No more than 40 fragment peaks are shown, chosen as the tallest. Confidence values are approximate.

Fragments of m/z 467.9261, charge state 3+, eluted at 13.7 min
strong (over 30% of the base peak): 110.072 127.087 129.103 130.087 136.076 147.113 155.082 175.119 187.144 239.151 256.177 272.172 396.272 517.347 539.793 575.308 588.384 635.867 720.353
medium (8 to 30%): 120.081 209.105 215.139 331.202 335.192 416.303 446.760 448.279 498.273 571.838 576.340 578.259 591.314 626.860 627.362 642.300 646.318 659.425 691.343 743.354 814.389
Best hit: MQRPETAATLKR (confidence 0.99)
Mods: none
Chemical formula: C58H104N20O18S
Calculated mass: 1400.7558 Da
Precursor error: +0.5 ppm
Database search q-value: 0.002
Taxon: Homo sapiens
Peptide ends: one end was not made by the enzyme
Peak assignments: 175.12 y1; 416.30 y3; 517.35 y4; 571.84 y10^2+; 588.38 y5; 626.86 y11-18^2+; 627.36 y11-18^2+ isotope; 635.87 y11^2+; 642.30 b5; 659.43 y6; 743.35 b6; 814.39 b7

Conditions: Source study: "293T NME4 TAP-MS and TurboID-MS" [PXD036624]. Biological source: Homo sapiens. Sample details: strain: HEK293T; material: cells; treatment: bait: NME4. Protein digestion was performed with trypsin. Acquisition details: instrument Q Exactive HF, fragmentation HCD.